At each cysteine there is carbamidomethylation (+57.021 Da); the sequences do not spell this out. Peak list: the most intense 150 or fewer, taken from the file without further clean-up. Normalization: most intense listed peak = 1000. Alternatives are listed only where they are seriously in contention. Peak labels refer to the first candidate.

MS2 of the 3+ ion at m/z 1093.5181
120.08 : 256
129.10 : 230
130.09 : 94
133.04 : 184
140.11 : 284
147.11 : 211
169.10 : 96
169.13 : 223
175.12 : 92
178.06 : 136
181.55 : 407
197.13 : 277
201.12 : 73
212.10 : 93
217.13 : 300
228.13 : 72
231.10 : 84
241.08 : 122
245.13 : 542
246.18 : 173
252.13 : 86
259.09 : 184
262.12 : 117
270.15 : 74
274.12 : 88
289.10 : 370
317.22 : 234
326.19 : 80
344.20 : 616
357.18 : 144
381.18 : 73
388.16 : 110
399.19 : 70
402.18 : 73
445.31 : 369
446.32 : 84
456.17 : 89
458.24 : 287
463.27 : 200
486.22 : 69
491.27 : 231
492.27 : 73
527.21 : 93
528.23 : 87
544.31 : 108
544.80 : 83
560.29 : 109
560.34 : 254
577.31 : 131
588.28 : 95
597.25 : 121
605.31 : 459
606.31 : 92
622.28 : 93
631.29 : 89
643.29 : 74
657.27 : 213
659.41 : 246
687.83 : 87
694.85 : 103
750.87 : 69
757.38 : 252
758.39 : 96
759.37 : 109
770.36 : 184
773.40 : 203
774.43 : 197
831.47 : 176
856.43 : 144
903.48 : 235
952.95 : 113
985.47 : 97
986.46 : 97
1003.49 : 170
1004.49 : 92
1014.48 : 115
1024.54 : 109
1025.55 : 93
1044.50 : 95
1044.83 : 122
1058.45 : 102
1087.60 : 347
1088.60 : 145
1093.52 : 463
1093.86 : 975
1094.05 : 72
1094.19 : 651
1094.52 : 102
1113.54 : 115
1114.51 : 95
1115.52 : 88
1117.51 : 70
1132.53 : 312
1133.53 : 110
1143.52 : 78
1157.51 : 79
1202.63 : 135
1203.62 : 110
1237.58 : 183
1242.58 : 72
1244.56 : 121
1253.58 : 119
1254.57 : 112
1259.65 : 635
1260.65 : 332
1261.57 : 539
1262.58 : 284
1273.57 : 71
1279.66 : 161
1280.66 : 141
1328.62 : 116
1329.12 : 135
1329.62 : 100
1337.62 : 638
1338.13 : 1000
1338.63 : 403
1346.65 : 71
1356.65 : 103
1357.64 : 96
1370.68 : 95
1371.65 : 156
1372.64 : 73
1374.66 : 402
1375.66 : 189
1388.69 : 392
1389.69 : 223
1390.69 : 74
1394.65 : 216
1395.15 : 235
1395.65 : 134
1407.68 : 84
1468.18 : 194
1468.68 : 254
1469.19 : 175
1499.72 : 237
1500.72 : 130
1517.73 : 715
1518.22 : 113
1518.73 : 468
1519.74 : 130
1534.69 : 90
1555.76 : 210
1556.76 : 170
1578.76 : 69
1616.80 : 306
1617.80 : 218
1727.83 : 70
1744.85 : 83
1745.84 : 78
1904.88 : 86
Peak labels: 120.08: imm. F | 129.10: y1-H2O | 130.09: y1-NH3 | 133.04: imm. C(cam) | 147.11: y1 | 169.10: int PA | 212.10: int NP | 217.13: a2 | 228.13: int QV | 231.10: int TE | 241.08: int EE-H2O | 245.13: b2 | 246.18: y2 | 252.13: int PAT-H2O | 259.09: int EE | 262.12: int FN | 270.15: int PAT | 274.12: int LC | 289.10: int CQ | 317.22: y3 | 326.19: b3-H2O | 344.20: b3 | 357.18: int QVE | 388.16: int CQV | 399.19: int PATE | 402.18: int LCQ | 445.31: y4 | 446.32: y4 iso1 | 458.24: int VFNP | 463.27: a4 | 486.22: int QVEE | 491.27: b4 | 492.27: b4 iso1 | 528.23: int PATEE | 544.31: y9++ | 544.80: y9++ iso1 | 560.34: y5 | 577.31: a5 | 588.28: b5-NH3 | 605.31: b5 | 606.31: b5 iso1 | 657.27: int PATEEE | 659.41: y6 | 694.85: y12++ | 759.37: y13++ | 773.40: b7 | 774.43: y7 | 856.43: b8-H2O | 903.48: y8 | 952.95: y16++ | 985.47: b9-H2O | 986.46: b9-NH3 | 1003.49: b9 | 1004.49: b9 iso1 | 1087.60: y9 | 1088.60: y9 iso1 | 1093.52: parent+++ | 1093.86: parent+++ iso1 | 1094.19: parent+++ iso2 | 1094.52: parent+++ iso3 | 1114.51: b10-H2O | 1115.52: b10-H2O iso1 | 1132.53: b10 | 1133.53: b10 iso1 | 1202.63: y10 | 1203.62: y10 iso1 | 1244.56: b11-NH3 | 1253.58: y21++ | 1259.65: y11 | 1260.65: y11 iso1 | 1261.57: b11 | 1262.58: b11 iso1 | 1328.62: y23-H2O++ | 1329.12: y23-H2O++ iso1 | 1329.62: y23-H2O++ iso2 | 1337.62: y23++ | 1338.13: y23++ iso1 | 1338.63: y23++ iso2 | 1346.65: a12 | 1356.65: b12-H2O | 1357.64: b12-H2O iso1 | 1370.68: y12-H2O | 1374.66: b12 | 1375.66: b12 iso1 | 1388.69: y12 | 1389.69: y12 iso1 | 1390.69: y12 iso2 | 1394.65: y24++ | 1395.15: y24++ iso1 | 1395.65: y24++ iso2 | 1468.18: y25++ | 1468.68: y25++ iso1 | 1469.19: y25++ iso2 | 1499.72: y13-H2O | 1500.72: y13-H2O iso1 | 1517.73: y13 | 1518.73: y13 iso1 | 1519.74: y13 iso2 | 1534.69: b13 | 1616.80: y14 | 1617.80: y14 iso1 | 1727.83: y15-NH3 | 1744.85: y15 | 1745.84: y15 iso1 | 1904.88: y16
ID: PFVFNPATEEELCQVEEGDK(+56.03)EDVDKAVK
Estimated confidence: 65%
Could also be: FPVFNPATEEELCQVEEGDK(+56.03)EDVDKAVK, 5%

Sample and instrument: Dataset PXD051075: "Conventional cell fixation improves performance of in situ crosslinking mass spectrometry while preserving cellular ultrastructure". Species listed for the study: Escherichia coli and Homo sapiens. Sample details: strain: A549; material: cells; treatment: no fixation; dose: 1 mM labeling reagent; time: 30 min labeling; medium: Ham's F-12K with 10% FBS. The proteins underwent trypsin digestion. Fragmentation by HCD; spectra measured on Orbitrap Eclipse.